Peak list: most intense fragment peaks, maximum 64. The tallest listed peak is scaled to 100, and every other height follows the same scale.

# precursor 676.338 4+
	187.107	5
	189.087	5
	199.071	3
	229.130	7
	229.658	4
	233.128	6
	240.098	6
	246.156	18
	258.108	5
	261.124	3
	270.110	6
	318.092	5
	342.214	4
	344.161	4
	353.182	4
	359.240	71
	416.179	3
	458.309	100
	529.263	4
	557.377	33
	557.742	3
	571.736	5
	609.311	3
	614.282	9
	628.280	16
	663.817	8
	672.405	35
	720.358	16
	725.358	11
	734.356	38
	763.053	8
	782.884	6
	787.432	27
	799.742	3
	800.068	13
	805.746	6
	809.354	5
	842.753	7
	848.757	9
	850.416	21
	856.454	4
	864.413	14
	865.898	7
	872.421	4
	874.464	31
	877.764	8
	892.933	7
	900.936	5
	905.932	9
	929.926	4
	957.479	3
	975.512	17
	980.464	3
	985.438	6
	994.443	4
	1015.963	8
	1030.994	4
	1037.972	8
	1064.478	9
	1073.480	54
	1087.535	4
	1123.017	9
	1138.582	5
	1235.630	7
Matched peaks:
mz,ion
246.16,y2
359.24,y3
458.31,y4
229.66,y4++
557.38,y5
672.41,y6
787.43,y7
874.46,y8
975.51,y9
1138.58,y10
1235.63,y11
1030.99,y18++
1087.54,y19++
416.18,b4
529.26,b5
229.13,y2-NH3
342.21,y3-NH3
856.45,y8-H2O
609.31,y11-H2O++
957.48,y17-H2O++
270.11,b3-H2O
189.09,int TS
233.13,int PY-CO
240.10,int EQ-H2O
258.11,int EQ
261.12,int PY
318.09,int SDD
Proposed peptides:
* ASEQLLEEGFIVLPYTSDDVVLAR plus a potassium ion in place of a proton (+37.956 Da), site not determined - high, 90%
From protein: Thiazole synthase (thiG, O31618) | Protein's organism: Bacillus subtilis

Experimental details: The study covers Escherichia coli and Bacillus subtilis subsp. subtilis 6051-HGW. Experimental condition: strain: ATCC 6051; material: cells; medium: Bacillus minimal medium with glucose; treatment: glucose-2-13C labeling; dose: 0% 13C2 glucose (natural abundance). For digestion, trypsin was used. MS/MS on Q Exactive Plus, fragmentation by HCD.